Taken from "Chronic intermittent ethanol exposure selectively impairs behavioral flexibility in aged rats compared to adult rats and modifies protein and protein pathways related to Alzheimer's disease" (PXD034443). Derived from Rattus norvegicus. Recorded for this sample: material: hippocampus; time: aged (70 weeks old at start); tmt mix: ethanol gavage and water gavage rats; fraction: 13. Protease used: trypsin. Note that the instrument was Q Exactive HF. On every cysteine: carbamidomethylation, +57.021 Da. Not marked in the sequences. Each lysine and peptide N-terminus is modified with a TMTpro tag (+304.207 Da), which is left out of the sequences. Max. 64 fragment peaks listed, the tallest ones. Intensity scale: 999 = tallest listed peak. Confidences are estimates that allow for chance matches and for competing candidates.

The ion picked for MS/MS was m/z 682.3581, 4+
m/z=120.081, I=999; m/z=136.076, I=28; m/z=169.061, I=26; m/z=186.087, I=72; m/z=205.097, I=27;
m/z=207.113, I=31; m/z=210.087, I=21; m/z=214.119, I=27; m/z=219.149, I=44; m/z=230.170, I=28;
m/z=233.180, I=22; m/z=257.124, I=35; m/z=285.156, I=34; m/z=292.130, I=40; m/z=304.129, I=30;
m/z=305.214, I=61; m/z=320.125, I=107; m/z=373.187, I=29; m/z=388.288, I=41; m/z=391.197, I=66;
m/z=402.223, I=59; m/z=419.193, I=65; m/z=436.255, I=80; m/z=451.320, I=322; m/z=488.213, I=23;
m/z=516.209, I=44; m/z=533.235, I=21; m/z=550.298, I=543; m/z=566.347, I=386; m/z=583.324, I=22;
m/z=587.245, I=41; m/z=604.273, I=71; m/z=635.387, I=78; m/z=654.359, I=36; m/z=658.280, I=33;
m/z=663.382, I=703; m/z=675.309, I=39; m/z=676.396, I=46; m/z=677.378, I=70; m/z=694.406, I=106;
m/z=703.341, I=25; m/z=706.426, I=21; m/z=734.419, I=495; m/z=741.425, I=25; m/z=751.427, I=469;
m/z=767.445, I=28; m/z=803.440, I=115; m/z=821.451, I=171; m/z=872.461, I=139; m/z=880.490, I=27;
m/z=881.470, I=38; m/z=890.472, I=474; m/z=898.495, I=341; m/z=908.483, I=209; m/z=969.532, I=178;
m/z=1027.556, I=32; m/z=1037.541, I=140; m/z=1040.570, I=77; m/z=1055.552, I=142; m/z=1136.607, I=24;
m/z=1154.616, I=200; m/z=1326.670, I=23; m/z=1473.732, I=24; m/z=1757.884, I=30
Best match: MNLASSFVN[Deamidated]GFVNAAFGQDK, 0.95
Modified residues: deamidation on N9; Matched intensity: 87%; Cleavages seen: 17 of 19; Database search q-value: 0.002; From protein: 26S proteasome non-ATPase regulatory subunit 2 (Psmd2, Q4FZT9); Residues: 370-389; Taxon: Rattus norvegicus; Neutral mass: 2725.403 Da; Order not shown by the fragments: N9-G10, V12-N13
Peak assignments:
451.320 y1 +K
566.347 y2 +D
694.406 y3 +Q
751.427 y4 +G
898.495 y5 +F
969.532 y6 +A
1040.570 y7 +A
436.255 b1 +M
550.298 b2 +N
663.382 b3 +L
734.419 b4 +A
821.451 b5 +S
908.483 b6 +S
1055.552 b7 +F
1154.616 b8 +V
1326.670 b10 +N[Deamidated]G
1473.732 b11 +F
1757.884 b14 +VNA
676.396 y3-H2O
677.378 y3-NH3
880.490 y5-H2O
881.470 y5-NH3
803.440 b5-H2O
890.472 b6-H2O
1037.541 b7-H2O
1136.607 b8-H2O
635.387 a3
706.426 a4
1027.556 a7
186.087 int. NA
205.097 int. GF
214.119 int. VN
257.124 int. NAA
285.156 int. VNA
320.125 int. N[Deamidated]GF
419.193 int. FVN[Deamidated]G
120.081 immonium F
305.214 intact tag